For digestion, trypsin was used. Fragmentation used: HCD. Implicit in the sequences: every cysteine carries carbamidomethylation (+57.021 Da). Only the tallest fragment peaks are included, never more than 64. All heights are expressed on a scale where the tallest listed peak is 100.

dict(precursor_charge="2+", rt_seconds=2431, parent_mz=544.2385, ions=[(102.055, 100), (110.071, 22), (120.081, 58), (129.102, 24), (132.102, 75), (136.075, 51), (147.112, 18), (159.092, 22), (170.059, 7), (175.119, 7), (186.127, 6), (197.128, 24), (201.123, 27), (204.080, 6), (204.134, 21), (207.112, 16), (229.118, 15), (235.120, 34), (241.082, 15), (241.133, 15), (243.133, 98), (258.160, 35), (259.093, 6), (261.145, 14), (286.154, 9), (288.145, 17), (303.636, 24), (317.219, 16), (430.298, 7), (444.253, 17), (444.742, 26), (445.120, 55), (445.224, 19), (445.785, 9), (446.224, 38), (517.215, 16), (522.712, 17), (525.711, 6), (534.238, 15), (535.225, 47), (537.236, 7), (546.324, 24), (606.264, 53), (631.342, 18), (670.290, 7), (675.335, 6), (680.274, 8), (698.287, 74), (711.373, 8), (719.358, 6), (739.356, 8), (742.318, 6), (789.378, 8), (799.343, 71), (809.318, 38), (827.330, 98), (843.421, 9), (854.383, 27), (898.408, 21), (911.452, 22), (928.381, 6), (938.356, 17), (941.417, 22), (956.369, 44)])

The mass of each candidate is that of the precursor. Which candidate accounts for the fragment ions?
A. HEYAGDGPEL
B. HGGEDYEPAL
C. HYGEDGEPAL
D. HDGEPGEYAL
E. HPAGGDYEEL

E - HPAGGDYEEL.

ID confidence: very strong, 99%
What each peak is:
132.102 y1
261.145 y2
235.120 b2
535.225 b6
698.287 b7
827.330 b8
956.369 b9
243.133 y2-H2O
288.145 b3-H2O
517.215 b6-H2O
680.274 b7-H2O
809.318 b8-H2O
938.356 b9-H2O
670.290 a7
928.381 a9
102.055 imm E
110.071 imm H
136.075 imm Y